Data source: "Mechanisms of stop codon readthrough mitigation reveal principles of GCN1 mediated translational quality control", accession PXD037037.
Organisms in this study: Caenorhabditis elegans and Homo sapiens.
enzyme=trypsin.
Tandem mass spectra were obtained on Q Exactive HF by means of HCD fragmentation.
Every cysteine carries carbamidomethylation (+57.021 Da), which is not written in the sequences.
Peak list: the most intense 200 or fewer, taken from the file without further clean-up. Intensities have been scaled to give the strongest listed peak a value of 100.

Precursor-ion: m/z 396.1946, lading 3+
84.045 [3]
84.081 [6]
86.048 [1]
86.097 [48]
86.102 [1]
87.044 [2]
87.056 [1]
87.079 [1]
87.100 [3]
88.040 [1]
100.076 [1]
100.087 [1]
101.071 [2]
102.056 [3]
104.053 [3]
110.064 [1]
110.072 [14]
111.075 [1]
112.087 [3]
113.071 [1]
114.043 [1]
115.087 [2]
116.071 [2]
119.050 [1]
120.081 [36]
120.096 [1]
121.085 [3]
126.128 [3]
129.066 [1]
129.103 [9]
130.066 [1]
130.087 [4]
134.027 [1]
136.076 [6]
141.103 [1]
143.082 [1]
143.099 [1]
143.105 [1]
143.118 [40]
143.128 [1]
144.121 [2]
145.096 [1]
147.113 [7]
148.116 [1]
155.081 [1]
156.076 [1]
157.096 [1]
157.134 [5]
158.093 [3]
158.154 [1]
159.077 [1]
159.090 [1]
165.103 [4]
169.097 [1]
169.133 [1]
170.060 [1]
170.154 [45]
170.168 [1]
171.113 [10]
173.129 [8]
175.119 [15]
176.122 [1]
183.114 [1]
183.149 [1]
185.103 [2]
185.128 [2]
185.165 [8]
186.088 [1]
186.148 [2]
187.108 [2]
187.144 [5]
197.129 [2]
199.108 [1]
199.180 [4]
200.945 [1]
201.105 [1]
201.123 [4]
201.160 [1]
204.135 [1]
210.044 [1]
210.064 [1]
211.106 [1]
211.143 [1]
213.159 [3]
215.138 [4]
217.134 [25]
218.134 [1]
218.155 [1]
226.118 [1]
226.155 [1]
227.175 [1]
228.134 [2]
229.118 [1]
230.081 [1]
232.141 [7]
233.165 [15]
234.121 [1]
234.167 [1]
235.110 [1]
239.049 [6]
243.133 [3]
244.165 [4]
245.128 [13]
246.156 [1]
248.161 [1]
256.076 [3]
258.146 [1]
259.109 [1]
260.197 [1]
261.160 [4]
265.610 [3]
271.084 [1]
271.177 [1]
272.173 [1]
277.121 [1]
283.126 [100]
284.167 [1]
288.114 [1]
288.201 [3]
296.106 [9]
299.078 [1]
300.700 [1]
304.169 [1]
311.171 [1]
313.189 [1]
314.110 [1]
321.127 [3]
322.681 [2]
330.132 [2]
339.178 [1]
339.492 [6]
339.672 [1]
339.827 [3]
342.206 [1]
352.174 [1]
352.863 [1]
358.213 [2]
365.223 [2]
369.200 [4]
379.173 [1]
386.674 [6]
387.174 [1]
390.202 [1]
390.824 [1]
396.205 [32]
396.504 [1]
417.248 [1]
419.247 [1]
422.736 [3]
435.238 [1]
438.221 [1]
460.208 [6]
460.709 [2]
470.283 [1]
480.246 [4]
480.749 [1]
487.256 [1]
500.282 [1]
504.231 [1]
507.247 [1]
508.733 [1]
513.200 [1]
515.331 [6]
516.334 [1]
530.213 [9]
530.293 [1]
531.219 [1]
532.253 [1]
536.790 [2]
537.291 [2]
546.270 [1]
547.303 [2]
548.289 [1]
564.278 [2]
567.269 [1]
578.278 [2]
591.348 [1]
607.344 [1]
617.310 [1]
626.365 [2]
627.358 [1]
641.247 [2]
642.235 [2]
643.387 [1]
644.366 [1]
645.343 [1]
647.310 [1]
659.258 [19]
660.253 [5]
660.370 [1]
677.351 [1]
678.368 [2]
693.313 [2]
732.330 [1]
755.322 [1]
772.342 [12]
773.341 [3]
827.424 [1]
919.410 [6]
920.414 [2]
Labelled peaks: no ion series assigned
Top candidate: unidentified
Measured neutral mass: 1185.562 Da